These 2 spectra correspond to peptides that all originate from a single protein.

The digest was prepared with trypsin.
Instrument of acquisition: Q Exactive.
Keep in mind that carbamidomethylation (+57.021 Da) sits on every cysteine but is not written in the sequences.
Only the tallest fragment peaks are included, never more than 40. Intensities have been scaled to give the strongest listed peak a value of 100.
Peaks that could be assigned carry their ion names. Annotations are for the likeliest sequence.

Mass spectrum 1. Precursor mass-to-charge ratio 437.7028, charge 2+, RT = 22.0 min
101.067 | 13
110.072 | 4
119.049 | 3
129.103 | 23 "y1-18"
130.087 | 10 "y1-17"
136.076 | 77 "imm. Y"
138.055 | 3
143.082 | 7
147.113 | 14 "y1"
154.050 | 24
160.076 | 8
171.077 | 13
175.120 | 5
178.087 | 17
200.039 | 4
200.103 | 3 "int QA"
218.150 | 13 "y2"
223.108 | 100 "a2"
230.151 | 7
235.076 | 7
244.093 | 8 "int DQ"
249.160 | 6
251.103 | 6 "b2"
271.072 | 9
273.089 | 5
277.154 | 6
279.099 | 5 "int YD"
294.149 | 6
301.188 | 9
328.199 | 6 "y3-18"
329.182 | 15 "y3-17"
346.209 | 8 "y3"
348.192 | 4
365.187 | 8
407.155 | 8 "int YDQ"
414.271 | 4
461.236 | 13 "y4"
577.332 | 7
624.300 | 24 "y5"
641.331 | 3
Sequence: SYYDQAK
Probability: 0.98

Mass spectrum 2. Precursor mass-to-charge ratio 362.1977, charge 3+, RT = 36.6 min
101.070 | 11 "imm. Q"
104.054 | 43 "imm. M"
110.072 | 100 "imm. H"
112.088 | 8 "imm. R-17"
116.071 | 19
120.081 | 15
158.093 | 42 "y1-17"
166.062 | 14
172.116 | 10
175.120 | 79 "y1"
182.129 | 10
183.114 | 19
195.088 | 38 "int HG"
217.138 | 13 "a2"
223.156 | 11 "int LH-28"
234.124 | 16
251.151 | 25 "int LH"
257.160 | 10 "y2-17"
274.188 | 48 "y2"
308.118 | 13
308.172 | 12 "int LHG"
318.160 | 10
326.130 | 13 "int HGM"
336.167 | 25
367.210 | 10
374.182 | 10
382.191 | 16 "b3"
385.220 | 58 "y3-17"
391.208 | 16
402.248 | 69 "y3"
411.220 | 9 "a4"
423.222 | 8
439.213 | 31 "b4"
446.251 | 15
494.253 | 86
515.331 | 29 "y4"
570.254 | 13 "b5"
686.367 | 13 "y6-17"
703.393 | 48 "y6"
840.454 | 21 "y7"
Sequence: MLHGMIQVR
Probability: 0.99

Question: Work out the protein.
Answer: Oxidoreductase (HMPREF9195_00284, A0AA87NU73, Treponema medium).

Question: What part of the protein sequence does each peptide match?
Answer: MLHGMIQVR (152-160), SYYDQAK (166-172).

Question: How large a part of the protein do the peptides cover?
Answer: Coverage 4% (16/365 residues).